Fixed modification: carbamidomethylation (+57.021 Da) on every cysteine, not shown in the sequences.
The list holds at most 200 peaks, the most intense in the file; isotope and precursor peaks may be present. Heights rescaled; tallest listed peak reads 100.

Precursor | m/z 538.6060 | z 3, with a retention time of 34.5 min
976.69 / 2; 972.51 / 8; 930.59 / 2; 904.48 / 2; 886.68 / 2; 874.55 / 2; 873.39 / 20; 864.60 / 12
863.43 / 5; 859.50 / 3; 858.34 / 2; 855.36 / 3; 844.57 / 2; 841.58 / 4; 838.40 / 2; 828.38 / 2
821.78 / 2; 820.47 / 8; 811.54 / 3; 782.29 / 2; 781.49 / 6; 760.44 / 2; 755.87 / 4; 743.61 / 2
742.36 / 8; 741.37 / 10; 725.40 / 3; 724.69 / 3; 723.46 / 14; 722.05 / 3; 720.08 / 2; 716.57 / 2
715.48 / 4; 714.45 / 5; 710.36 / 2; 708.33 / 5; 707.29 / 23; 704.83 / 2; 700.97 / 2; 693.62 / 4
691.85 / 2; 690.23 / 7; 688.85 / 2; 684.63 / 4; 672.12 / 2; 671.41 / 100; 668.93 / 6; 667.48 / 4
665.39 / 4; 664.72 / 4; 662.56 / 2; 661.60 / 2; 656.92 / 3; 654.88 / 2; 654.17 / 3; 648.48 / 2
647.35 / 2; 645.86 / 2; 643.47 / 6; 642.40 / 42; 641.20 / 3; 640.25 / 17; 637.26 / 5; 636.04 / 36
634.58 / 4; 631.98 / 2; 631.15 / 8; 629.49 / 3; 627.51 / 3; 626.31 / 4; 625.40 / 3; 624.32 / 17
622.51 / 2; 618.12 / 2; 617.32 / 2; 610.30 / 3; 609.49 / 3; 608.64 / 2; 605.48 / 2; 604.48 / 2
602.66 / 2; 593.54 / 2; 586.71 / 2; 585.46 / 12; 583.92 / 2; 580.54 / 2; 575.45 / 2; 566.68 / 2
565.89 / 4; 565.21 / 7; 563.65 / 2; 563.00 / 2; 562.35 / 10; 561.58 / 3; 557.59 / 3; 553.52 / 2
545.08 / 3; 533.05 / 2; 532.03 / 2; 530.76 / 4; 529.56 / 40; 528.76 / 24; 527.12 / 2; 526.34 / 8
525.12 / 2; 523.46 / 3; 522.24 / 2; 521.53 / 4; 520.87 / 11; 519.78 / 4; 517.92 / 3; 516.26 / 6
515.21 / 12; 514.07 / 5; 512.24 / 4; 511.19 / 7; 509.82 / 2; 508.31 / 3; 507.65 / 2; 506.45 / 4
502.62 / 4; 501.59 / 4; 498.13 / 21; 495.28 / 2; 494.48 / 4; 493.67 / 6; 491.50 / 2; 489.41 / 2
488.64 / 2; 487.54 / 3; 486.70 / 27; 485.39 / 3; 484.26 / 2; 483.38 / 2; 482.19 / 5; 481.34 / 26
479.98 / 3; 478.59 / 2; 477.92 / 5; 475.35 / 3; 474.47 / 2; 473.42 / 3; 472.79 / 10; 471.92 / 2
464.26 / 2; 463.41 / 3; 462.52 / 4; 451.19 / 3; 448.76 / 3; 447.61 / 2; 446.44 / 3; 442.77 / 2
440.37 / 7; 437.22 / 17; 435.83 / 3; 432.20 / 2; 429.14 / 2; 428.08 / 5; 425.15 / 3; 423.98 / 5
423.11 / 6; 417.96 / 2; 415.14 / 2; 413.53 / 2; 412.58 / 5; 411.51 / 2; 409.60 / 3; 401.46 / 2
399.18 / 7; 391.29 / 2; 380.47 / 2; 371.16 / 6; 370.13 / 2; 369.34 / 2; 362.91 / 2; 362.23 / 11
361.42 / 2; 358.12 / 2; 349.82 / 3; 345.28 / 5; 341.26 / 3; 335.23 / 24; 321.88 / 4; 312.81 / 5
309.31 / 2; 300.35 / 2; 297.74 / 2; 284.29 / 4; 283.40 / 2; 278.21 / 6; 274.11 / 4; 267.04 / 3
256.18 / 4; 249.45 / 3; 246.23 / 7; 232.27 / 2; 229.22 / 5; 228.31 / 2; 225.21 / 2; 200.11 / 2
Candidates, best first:
#1 IDK[Label:13C(6)]TDYMVGSYGPR[Label:13C(6)] (0.99)
Chemical formula: C58[13C]12H108N18O23S; Bonds covered: 6 of 13; From protein: Rho GDP-dissociation inhibitor 1 (Arhgdia, Q99PT1); Residues: 139-152; Order taken from the database: I1-M7, P13-R14
Fragment annotation:
- 278.21: y2
- 335.23: y3
- 362.23: y7-H2O++
- 437.22: b7++ or y8++
- 481.34: y4-NH3
- 482.19: y4-NH3 isotope
- 486.70: b8++
- 498.13: y4
- 515.21: b9++
- 562.35: b5-NH3
- 585.46: y5
- 624.32: y6-H2O
- 625.40: y6-H2O isotope
- 640.25: b11++
- 642.40: y6
- 643.47: y6 isotope
- 741.37: y7
- 873.39: b7
- 874.55: b7 isotope
- 972.51: b8

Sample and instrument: The biological source of the sample is Mus musculus. TtT/GF cells SILAC-labelled (light Arg/Lys vs 13C6 Arg/Lys); vehicle (light) mixed with TGFβ or SB431542 (heavy) samples; proteins fractionated into about 24 fractions; LC-MS/MS on LTQ Orbitrap. Sample conditions: strain: TtT/GF; material: cultured cells; silac mix: vehicle (light) and TGFβ (heavy); fraction: fraction 9. Digestion of the proteins employed trypsin. Instrument of acquisition: LTQ Orbitrap. The fragment scans are low resolution (about ±0.5 m/z).